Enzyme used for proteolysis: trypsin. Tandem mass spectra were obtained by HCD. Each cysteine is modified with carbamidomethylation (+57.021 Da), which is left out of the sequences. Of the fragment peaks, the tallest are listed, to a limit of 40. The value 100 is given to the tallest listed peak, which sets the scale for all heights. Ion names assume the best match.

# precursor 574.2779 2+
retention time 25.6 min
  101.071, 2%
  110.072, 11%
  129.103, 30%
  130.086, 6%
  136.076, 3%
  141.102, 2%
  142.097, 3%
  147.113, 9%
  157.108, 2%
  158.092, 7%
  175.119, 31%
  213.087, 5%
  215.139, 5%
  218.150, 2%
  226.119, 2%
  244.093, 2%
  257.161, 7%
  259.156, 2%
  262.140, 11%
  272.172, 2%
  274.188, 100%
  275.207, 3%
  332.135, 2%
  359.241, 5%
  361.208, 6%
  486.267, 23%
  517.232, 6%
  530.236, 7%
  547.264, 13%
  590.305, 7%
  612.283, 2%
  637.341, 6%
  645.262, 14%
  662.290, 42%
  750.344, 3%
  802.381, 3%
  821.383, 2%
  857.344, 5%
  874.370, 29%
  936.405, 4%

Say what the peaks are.
y1+ +R = 175.119, y2+ +V = 274.188, y4+ +PD = 486.267, b4+ = 547.264, b5+ +D = 662.290, b7+ +PD = 874.370, y1-H2O+ = 157.108, y1-NH3+ = 158.092, y2-NH3+ = 257.161, b4-NH3+ = 530.236, b5-NH3+ = 645.262, b7-NH3+ = 857.344, internal DP = 213.087, internal QD = 244.093, Q immonium = 101.071

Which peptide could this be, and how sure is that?
RFQDDPDVR 0.99

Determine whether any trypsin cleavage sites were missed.
Missed cleavages: 1; C-terminal to R1.